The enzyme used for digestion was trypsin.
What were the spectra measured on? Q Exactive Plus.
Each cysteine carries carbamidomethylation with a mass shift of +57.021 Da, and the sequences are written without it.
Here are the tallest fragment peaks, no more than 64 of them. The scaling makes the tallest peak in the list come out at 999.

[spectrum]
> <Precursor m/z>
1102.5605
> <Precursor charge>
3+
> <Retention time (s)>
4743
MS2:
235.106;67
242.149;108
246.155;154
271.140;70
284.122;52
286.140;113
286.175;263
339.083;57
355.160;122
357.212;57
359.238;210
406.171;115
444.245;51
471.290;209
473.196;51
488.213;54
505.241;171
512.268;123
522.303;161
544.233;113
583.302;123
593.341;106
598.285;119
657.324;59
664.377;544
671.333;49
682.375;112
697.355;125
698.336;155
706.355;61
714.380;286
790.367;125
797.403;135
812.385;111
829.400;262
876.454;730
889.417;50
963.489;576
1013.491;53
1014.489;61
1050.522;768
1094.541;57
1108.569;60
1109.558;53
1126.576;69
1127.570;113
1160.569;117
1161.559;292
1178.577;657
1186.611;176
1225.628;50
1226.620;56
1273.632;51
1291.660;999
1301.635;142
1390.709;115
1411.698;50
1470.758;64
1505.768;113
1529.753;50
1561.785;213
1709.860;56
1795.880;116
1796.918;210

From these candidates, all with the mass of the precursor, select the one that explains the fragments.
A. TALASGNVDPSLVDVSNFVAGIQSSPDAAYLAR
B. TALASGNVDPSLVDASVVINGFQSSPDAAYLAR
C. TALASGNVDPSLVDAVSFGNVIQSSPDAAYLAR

Candidate C. Matched ions (b and y): 18 for A, 18 for B and 22 for C.

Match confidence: high
Fragment assignments: 235.11: int(SF), 242.15: int(IQ), 246.16: y2, 271.14: int(GNV), 284.12: int(PDA), 286.14: int(VDA), 286.18: b3, 355.16: int(PDAA), 357.21: b4, 359.24: y3, 406.17: int(SFGN), 444.25: b5, 512.27: int(PSLVD), 522.30: y4, 583.30: int(PSLVDA), 593.34: y5, 598.29: b7-NH3, 664.38: y6, 697.36: b8-NH3, 714.38: b8, 812.39: b9-NH3, 829.40: b9, 876.45: y8, 963.49: y9, 1013.49: b11, 1014.49: b11 iso1, 1050.52: y10, 1108.57: b12-H2O, 1109.56: b12-NH3, 1126.58: b12, 1160.57: y11-H2O, 1161.56: y11-NH3, 1178.58: y11, 1225.63: b13, 1273.63: y12-H2O, 1291.66: y12, 1390.71: y13, 1411.70: b15, 1561.79: y15, 1795.88: y17